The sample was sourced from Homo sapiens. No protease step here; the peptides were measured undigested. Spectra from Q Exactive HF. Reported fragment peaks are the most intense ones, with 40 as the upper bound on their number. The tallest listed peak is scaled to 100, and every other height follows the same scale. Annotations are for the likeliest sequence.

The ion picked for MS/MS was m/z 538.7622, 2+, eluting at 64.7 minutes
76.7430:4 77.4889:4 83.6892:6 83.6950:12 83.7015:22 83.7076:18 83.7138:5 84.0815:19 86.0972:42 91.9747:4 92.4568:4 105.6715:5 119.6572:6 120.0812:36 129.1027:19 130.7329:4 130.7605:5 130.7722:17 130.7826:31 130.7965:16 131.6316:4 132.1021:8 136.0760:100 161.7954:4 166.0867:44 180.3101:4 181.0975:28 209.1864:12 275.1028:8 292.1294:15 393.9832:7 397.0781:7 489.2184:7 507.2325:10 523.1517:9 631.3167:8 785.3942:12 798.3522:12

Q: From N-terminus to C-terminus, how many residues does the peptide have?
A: The peptide has 9 residues.

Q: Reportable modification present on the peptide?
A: No modification to report.

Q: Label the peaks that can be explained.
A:
166.0867 y1
631.3167 y5
785.3942 y7
292.1294 b2
798.3522 b7
275.1028 b2-NH3
86.0972 imm. L/I
120.0812 imm. F
136.0760 imm. Y

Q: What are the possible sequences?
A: YQGPHNTLF
Confidence in the match: 98%
Could also be: nothing close